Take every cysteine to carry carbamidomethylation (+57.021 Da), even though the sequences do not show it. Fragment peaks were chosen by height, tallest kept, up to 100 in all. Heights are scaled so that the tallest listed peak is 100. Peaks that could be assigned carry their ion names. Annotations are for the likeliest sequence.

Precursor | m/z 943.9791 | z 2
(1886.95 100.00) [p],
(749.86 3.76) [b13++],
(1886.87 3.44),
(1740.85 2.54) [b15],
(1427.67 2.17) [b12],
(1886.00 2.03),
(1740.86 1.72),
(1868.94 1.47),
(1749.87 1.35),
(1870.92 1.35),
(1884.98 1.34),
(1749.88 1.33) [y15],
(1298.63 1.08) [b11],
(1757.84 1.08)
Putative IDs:
* HAVTRFPETMQEALEK (0.90)
Calculated mass: 1885.9356 Da
Mass error: +4.2 ppm
Protein match: Beta-ketoacyl-[acyl-carrier-protein] synthase III (fabH, A0A3M7TEI9)
Location: 238-253

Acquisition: Material from Chryseobacterium nematophagum was analysed. Sample conditions: material: culture supernatant (secreted proteins); time: overnight culture; extract: TCA precipitation. Digestion protease: trypsin. Note that the instrument was timsTOF HT.